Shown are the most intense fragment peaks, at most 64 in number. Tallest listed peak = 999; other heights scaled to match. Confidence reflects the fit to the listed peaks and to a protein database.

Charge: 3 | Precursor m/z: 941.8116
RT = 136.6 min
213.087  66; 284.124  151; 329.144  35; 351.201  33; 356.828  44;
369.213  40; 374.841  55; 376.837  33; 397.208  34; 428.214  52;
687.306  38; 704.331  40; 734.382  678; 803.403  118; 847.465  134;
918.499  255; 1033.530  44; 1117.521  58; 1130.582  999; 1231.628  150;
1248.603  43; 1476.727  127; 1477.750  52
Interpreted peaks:
- y6, 734.382
- y7, 847.465
- y8, 918.499
- y9, 1033.530
- y10, 1130.582
- y11, 1231.628
- y14, 1476.727
- b7, 704.331
- b8, 803.403
- b7-NH3, 687.306
- b12-H2O, 1117.521
- PD internal, 213.087
- PDA internal, 284.124
- PDAL internal, 397.208
Interpretation: AVFNTGNVSGTSIVGSTTPDALPYGIER
ID confidence: 90%
Also possible: -
Mods: none
Formula: C123H195N33O43
Mass error: +1.5 ppm
Explained intensity: 88%
Bonds covered: 9 of 27
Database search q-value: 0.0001
Taxon: Saccharomyces cerevisiae
Observed mass: 2822.413 Da
Order not shown by the fragments: A1-N7, S9-V14, G15-T17, P23-R28

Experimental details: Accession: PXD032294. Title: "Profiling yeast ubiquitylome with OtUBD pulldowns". Organism(s): Saccharomyces cerevisiae. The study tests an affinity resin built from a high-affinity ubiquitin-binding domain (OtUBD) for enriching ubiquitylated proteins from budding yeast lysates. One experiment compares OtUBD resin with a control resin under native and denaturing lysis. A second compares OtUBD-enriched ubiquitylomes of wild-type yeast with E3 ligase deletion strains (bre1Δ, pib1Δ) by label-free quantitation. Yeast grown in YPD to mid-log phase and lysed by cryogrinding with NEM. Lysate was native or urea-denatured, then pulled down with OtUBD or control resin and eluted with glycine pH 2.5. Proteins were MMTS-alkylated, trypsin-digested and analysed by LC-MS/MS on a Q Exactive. Sample conditions: material: whole cell lysate, affinity pulldown eluate; medium: YPD; time: mid-exponential phase. Peptides were generated by digestion with trypsin. Analysis was carried out on Q Exactive.